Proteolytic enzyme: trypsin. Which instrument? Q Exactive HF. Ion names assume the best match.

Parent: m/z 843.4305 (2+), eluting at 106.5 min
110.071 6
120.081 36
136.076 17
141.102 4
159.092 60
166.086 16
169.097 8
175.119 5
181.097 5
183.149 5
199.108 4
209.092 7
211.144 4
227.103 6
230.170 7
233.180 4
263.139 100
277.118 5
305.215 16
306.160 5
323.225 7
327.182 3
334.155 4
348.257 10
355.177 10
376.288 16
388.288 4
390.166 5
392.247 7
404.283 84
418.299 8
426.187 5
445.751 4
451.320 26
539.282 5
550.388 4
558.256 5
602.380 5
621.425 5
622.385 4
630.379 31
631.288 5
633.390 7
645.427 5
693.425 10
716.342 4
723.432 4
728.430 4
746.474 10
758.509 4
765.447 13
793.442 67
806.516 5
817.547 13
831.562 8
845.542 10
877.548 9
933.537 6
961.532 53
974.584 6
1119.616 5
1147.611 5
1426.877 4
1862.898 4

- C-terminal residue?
  F, phenylalanine.

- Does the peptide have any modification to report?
  The answer is yes: a TMTpro tag on the N-terminus.

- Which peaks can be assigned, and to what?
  [(120.081, "imm F"), (136.076, "imm Y"), (141.102, "internal PA-CO"), (159.092, "imm W"), (166.086, "y1"), (169.097, "internal PA"), (199.108, "internal PE-CO"), (209.092, "internal PE-H2O"), (227.103, "internal PE"), (263.139, "y2"), (277.118, "internal FE"), (305.215, "intact tag"), (306.160, "internal WF-CO"), (334.155, "internal WF"), (355.177, "internal PAW"), (376.288, "a1"), (390.166, "internal PEY"), (404.283, "b1"), (558.256, "internal PEYPA"), (602.380, "a3"), (630.379, "b3"), (631.288, "internal PAWFE"), (765.447, "a4"), (793.442, "b4"), (933.537, "a6"), (961.532, "b6"), (1119.616, "a7"), (1147.611, "b7")]

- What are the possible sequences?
  (tmtpro)-VPEYPAWFEPF
Estimated confidence: firm
Other candidates: none